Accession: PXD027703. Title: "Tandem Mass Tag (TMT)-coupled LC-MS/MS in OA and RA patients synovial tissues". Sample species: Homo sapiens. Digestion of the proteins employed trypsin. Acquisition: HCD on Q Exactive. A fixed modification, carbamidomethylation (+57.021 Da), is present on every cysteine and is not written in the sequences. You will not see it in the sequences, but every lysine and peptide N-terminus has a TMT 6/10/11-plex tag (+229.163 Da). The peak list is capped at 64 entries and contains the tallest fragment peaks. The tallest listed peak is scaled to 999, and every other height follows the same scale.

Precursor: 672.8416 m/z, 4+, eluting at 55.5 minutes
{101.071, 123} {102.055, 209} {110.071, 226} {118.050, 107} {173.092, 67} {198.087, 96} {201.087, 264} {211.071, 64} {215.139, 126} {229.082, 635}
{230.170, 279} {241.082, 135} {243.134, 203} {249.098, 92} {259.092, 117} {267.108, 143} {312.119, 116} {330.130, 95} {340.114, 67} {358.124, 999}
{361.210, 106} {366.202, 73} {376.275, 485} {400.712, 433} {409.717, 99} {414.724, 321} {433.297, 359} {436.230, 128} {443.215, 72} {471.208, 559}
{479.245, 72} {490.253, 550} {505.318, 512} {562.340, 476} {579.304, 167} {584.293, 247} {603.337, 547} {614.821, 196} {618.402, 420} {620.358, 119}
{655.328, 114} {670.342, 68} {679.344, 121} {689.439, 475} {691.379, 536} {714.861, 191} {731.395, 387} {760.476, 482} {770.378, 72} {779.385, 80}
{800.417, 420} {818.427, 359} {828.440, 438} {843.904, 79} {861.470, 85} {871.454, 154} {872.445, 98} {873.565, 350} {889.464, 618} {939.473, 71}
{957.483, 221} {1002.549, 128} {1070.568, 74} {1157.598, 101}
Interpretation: MELQSALEEAEASLEHEEGK
Posterior probability: 0.99
PTMs: only the fixed ones | Chemical formula: C108[13C]8H188N26[15N]2O42S | Monoisotopic mass: 2687.3366 Da | Error: +0.3 ppm | Explained intensity: 62% | Measured neutral mass: 2687.337 Da | Residues the ladder does not order: none
Assignments:
{101.071, 123}[immonium Q] {102.055, 209}[immonium E] {110.071, 226}[immonium H] {118.050, 107}[n/a] {173.092, 67}[int. EA-CO] {198.087, 96}[n/a] {201.087, 264}[int. EA] {211.071, 64}[n/a] {215.139, 126}[int. EL-CO] {229.082, 635}[n/a]
{230.170, 279}[cleaved tag] {241.082, 135}[int. EE-H2O] {243.134, 203}[int. EL] {249.098, 92}[int. EH-H2O] {259.092, 117}[int. EE] {267.108, 143}[int. EH] {312.119, 116}[int. EEA-H2O] {330.130, 95}[int. EEA] {340.114, 67}[n/a] {358.124, 999}[n/a]
{361.210, 106}[b1] {366.202, 73}[n/a] {376.275, 485}[y1] {400.712, 433}[n/a] {409.717, 99}[n/a] {414.724, 321}[y5(2+)] {433.297, 359}[y2] {436.230, 128}[n/a] {443.215, 72}[int. ALEE] {471.208, 559}[n/a]
{479.245, 72}[y6(2+)] {490.253, 550}[b2] {505.318, 512}[n/a] {562.340, 476}[y3] {579.304, 167}[y8(2+)] {584.293, 247}[n/a] {603.337, 547}[b3] {614.821, 196}[y9(2+)] {618.402, 420}[n/a] {620.358, 119}[n/a]
{655.328, 114}[n/a] {670.342, 68}[y10-H2O(2+)] {679.344, 121}[y10(2+)] {689.439, 475}[n/a] {691.379, 536}[y4] {714.861, 191}[y11(2+)] {731.395, 387}[b4] {760.476, 482}[n/a] {770.378, 72}[y12-H2O(2+)] {779.385, 80}[y12(2+)]
{800.417, 420}[b5-H2O] {818.427, 359}[b5] {828.440, 438}[y5] {843.904, 79}[y13(2+)] {861.470, 85}[a6] {871.454, 154}[b6-H2O] {872.445, 98}[b6-NH3] {873.565, 350}[n/a] {889.464, 618}[b6] {939.473, 71}[y6-H2O]
{957.483, 221}[y6] {1002.549, 128}[b7] {1070.568, 74}[y7] {1157.598, 101}[y8]